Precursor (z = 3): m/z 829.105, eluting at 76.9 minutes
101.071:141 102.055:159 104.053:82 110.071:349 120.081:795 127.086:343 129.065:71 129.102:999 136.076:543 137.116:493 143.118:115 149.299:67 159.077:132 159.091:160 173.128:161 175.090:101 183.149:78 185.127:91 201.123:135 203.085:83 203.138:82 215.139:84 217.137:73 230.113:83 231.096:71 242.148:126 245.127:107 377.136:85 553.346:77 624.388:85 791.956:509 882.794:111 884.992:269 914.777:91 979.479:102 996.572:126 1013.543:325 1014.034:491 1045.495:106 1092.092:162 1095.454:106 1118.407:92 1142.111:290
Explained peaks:
996.572	y9+
791.956	y14++
884.992	y15++
1013.543	y17++
1142.111	y20++
203.085	b2+
175.090	a2+
242.148	internal AVA
101.071	imm Q
102.055	imm E
104.053	imm M
136.076	imm Y
159.091	imm W
Assignment: AMTGVEQWPYRAVAQALEVIPR
Reliability: tentative, 60%
Could also be: none
Measured neutral mass: 2484.293 Da

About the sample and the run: Sample species: Homo sapiens. Recorded for this sample: material: cell lysate; method: SILAC, Q Exactive; silac pair: MCF-10A vs MCF-7. Cleavage enzyme: trypsin. The fragments were produced by HCD.